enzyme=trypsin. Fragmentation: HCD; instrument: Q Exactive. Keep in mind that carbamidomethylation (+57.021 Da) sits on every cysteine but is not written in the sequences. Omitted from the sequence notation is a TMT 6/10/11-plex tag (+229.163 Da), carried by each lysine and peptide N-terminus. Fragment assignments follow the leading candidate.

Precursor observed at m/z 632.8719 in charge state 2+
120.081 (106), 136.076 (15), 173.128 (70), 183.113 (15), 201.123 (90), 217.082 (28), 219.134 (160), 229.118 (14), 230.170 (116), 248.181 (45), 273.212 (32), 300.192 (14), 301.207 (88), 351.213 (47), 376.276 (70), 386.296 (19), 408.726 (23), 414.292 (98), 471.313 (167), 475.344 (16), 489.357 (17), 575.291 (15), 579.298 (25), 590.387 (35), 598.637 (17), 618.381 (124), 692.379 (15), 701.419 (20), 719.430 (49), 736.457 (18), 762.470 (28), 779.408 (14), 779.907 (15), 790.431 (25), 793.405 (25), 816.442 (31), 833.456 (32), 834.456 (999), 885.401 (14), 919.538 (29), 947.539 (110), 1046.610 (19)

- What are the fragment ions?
  219.13 = y2 | 301.21 = b1 | 414.29 = b2 | 471.31 = b3 | 618.38 = b4 | 719.43 = b5 | 834.46 = b6 | 947.54 = b7 | 1046.61 = b8 | 201.12 = y2-H2O | 300.19 = y3-H2O | 701.42 = b5-H2O | 816.44 = b6-H2O | 273.21 = a1 | 386.30 = a2 | 590.39 = a4 | 217.08 = int TD | 229.12 = int DI | 120.08 = immonium F | 230.17 = tag ion

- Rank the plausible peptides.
  * ALGFTDIVTV | 99%

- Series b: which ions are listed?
  b1, b2, b3, b4, b5, b6, b7 and b8.

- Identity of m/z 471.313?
  The peak at m/z 471.313 comes from b3, that is, the first 3 residues (ALG), charge 1+.

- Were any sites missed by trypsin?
  There are none.

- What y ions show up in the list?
  y2.